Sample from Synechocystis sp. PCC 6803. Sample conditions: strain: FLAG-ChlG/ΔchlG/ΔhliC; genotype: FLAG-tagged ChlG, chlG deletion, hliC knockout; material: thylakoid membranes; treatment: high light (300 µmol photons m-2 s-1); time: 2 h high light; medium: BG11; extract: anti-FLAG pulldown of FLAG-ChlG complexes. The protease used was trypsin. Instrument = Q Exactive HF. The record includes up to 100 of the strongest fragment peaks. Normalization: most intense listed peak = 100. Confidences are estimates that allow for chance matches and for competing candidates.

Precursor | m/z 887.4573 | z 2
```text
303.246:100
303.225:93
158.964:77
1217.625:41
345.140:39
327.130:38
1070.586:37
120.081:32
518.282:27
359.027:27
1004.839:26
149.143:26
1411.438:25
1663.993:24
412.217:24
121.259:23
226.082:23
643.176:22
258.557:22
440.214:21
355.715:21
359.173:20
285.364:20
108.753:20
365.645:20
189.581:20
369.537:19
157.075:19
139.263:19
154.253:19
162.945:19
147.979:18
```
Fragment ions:
ion	m/z
b2-H2O	226.082
b3-H2O	327.130
b3	345.140
b4-H2O	440.214
y4	518.282
y9	1070.586
y10	1217.625
Proposed peptide: ENTLVM(+15.99)GPWLVIEEK, probability 0.90
Modifications: oxidation on M6
Formula: C80H128N18O25S
Calculated monoisotopic mass: 1772.9019 Da
Bond coverage: 4 of 14
From protein: Slr1472 protein (slr1472, P74156)
Location: 32-46
Protein's organism: Synechocystis sp.
Order taken from the database: E1-T3, L4-V5, G7-V11, I12-K15